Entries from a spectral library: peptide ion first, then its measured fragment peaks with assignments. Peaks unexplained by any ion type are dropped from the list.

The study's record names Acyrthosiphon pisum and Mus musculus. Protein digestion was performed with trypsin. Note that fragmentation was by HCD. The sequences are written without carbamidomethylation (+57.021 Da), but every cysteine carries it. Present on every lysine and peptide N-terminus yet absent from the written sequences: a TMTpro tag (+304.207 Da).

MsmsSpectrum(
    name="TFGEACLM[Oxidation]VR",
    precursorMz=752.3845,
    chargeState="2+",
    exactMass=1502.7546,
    mz=np.array([120.081, 158.092, 175.119, 257.161, 274.187, 305.214, 378.267, 406.262, 525.336, 553.330, 610.352, 701.376, 720.385, 739.394, 765.375, 810.431, 887.440, 942.467, 970.462, 1034.509, 1055.553, 1083.547, 1166.584, 1311.635]),
    I=np.array([2, 2, 12, 2, 3, 3, 2, 6, 2, 3, 2, 9, 100, 8, 2, 9, 5, 2, 10, 9, 4, 4, 4, 3]),
    ann=["imm(F)", "y1-NH3", "y1", "y2-NH3", "y2", "intact tag", "a1", "b1", "a2", "b2", "b3", "y6-CH4SO", "precursor-CH4SO++", "b4", "y6", "b5", "y8-CH4SO", "a6", "b6", "y9-CH4SO", "a7", "b7", "b8-CH4SO", "b9-H2O"]
)
How sure: 99%

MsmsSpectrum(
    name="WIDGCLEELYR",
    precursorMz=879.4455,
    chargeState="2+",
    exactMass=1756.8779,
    mz=np.array([136.076, 158.092, 159.092, 175.119, 305.215, 321.156, 338.183, 451.267, 463.299, 491.294, 580.309, 604.379, 709.354, 719.405, 776.427, 822.438, 908.464, 936.457, 1022.464, 1039.489, 1049.543, 1137.487, 1154.516, 1178.585, 1267.600, 1307.627, 1420.712]),
    I=np.array([14, 3, 5, 21, 12, 6, 3, 12, 10, 18, 15, 7, 3, 20, 4, 3, 3, 14, 3, 100, 5, 3, 15, 7, 20, 10, 3]),
    ann=["imm(Y)", "y1-NH3", "imm(W)", "y1", "intact tag", "y2-NH3", "y2", "y3", "a1", "b1", "y4", "b2", "y5", "b3", "b4", "y6", "a5", "b5", "y8-NH3", "y8", "b6", "y9-NH3", "y9", "b7", "y10", "b8", "b9"]
)
How sure: 99%